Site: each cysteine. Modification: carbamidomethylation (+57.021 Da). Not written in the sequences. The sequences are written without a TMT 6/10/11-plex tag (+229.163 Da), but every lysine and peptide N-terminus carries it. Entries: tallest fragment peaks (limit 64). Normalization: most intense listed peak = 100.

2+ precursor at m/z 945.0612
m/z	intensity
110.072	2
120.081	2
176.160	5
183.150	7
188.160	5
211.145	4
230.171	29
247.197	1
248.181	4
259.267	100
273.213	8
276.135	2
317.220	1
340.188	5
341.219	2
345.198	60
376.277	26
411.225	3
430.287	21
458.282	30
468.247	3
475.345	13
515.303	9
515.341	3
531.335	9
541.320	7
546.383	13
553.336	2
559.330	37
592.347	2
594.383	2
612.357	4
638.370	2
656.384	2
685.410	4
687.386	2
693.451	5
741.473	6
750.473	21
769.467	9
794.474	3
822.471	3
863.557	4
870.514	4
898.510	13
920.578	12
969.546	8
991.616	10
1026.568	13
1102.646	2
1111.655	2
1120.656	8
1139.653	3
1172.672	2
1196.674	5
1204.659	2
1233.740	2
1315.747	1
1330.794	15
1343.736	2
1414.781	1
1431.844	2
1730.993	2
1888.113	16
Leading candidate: DITPIEAGIGFAVK, 0.99
Modified residues: only the fixed ones
Elemental formula: C82[13C]8H147N17[15N]2O24
Calculated monoisotopic mass: 1888.1075 Da
Mass error: +0.2 ppm
Intensity explained: 70%
Cleavages seen: 13 of 13
Residues whose order the peaks leave open: none
Explained peaks: 120.081 = Imm-F | 183.150 = int PI-28 | 211.145 = int PI | 230.171 = intact tag | 276.135 = int GFA | 340.188 = int PIE | 345.198 = b1 | 376.277 = y1 | 411.225 = int PIEA | 430.287 = a2 | 458.282 = b2 | 468.247 = int PIEAG | 475.345 = y2 | 531.335 = a3 | 541.320 = b3-18 | 546.383 = y3 | 559.330 = b3 | 638.370 = b4-18 | 656.384 = b4 | 693.451 = y4 | 741.473 = a5 | 750.473 = y5 | 769.467 = b5 | 863.557 = y6 | 870.514 = a6 | 898.510 = b6 | 920.578 = y7 | 969.546 = b7 | 991.616 = y8 | 1026.568 = b8 | 1102.646 = y9-18 | 1111.655 = a9 | 1120.656 = y9 | 1139.653 = b9 | 1196.674 = b10 | 1233.740 = y10 | 1315.747 = a11 | 1330.794 = y11 | 1343.736 = b11 | 1414.781 = b12 | 1431.844 = y12

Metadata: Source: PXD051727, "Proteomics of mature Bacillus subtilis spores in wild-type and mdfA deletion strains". Species of origin: Bacillus subtilis PY79. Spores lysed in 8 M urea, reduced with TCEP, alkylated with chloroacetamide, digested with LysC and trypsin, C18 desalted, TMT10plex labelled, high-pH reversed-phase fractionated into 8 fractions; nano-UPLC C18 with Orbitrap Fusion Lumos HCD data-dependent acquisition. Conditions of this sample: strain: PY79; material: mature spores; extract: high pH reversed-phase peptide fraction; fraction: 5. Proteolytic enzyme: trypsin.